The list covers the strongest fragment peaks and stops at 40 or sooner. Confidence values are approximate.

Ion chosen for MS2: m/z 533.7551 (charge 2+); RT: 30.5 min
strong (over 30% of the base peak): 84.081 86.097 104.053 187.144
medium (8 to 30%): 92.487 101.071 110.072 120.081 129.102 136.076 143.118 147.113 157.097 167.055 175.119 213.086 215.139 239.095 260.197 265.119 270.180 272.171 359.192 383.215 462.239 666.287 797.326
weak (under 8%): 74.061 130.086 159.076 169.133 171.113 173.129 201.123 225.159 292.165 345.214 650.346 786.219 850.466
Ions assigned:
147.113,y_1 +K
666.287,y_6
797.326,y_7 +M
157.097,b_2 +VG
270.180,b_3 +L
130.086,y_1-NH3
383.215,b_4-H2O
129.102,a_2
143.118,int GL-CO
171.113,int GL
74.061,imm. T
84.081,imm. K-NH3
86.097,imm. L/I
104.053,imm. M
Peptide matches:
#1 VGLMGC(cam)NSTK (0.90)
Modified residues: carbamidomethylation on C6
Calculated monoisotopic mass: 1065.4947 Da
Mass error: +0.9 ppm
Cleavages seen: 4 of 9
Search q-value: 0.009
Protein: Alanine--glyoxylate aminotransferase (AGXT, A0A671VS72)
Precursor neutral mass: 1065.496 Da

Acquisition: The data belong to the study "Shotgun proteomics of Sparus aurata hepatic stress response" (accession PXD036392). Taxonomy: Sparus aurata. Sample conditions: material: liver; trial: net handling; time: 45 days. The proteins underwent trypsin digestion. Spectrometer: Q Exactive.